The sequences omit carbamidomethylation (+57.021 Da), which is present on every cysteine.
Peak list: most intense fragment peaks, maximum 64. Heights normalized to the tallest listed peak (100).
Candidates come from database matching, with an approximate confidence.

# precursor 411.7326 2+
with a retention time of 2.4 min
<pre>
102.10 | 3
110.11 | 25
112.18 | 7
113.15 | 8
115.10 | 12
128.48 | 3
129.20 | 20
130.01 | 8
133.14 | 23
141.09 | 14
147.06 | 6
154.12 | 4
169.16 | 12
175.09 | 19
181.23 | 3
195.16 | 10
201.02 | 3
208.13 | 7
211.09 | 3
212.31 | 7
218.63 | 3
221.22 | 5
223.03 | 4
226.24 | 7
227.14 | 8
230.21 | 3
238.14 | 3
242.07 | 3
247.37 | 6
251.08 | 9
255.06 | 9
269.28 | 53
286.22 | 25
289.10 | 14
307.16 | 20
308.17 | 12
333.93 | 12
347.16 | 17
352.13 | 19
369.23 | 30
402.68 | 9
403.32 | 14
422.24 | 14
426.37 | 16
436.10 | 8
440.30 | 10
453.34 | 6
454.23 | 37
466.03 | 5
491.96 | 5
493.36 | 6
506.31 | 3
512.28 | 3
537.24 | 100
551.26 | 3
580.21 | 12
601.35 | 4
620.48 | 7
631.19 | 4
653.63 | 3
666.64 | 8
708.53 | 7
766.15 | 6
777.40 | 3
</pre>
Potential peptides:
* ERPAPPR: confident
PTMs: none
Elemental formula: C35H59N13O10
Monoisotopic mass: 821.4508 Da
Precursor error: -0.2 ppm
Bonds covered: 6 of 6
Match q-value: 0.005
Measured neutral mass: 821.451 Da
Order taken from the database: none
Peak labels:
102.10,a_1
175.09,y_1
255.06,y_2-NH3
269.28,y_5++
286.22,b_2
347.16,y_6++
352.13,y_3-NH3
369.23,y_3
402.68,precursor-H2O++
422.24,y_4-H2O
440.30,y_4
454.23,b_4
537.24,y_5
551.26,b_5

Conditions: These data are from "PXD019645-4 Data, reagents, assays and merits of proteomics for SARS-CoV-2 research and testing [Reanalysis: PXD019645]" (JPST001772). Peptides were generated by digestion with trypsin. The instrument in this experiment was Orbitrap Fusion Lumos. Expect fragment mass errors of up to 0.5 m/z.